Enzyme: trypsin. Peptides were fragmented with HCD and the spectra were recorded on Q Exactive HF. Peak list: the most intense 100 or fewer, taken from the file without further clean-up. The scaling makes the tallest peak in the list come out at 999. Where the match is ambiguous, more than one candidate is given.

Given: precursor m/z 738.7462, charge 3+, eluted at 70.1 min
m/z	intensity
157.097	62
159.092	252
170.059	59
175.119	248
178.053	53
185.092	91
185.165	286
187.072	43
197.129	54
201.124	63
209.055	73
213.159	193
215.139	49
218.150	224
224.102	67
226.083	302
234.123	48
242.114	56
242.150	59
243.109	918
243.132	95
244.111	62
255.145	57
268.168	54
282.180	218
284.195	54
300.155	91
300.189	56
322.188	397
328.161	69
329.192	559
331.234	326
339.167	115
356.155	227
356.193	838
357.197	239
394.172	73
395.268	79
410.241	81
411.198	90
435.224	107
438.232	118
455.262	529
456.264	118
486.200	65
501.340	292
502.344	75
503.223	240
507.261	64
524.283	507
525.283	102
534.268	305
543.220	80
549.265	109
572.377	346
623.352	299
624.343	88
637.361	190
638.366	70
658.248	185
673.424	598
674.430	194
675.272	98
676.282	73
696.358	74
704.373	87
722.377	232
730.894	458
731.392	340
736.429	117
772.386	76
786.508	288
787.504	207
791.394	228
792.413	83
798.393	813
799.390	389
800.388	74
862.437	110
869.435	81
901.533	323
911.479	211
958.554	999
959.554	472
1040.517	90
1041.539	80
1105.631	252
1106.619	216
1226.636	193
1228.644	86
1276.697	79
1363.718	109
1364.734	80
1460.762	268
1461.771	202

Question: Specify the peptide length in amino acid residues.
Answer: 22 residues long.

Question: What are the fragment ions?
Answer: y(2) +AK 218.15, y(3) +L 331.23, y(5) +GL 501.34, y(6) +A 572.38, y(7) +T 673.42, y(8) +L 786.51, y(9) +D 901.53, y(10) +G 958.55, y(11) +F 1105.63, y(13) +GN 1276.70, y(14) +S 1363.72, y(15) +P 1460.76, y(15)(2+) 730.89, b(2) +NQ 243.11, b(3) +L 356.19, b(4) +V 455.26, y(2)-NH3 201.12, y(15)-NH3(2+) 722.38, b(2)-NH3 226.08, b(3)-NH3 339.17, b(4)-NH3 438.23, b(6)-H2O 637.36, b(7)-H2O 736.43, int PS-CO 157.10, int PS 185.09, int LV-CO 185.17, int VP 197.13, int LV 213.16, int LT 215.14, int PSG-H2O 224.10, int PSG 242.11, int QL 242.15, int VIS-H2O 282.18, int GLL 284.20, int VIS 300.19, int PSGN 356.16, int PSGNF 503.22, b(2) isotope 244.11, b(3) isotope 357.20, b(4) isotope 456.26, y(5) isotope 502.34, b(6)-H2O isotope 638.37, y(7) isotope 674.43, y(15)(2+) isotope 731.39, y(10) isotope 959.55, y(15) isotope 1461.77

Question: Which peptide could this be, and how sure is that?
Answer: NQLVISVPSGNFGDLTAGLLAK
Chance of being right: 0.99
Runners-up: none close

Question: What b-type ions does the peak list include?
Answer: b2, b3 and b4.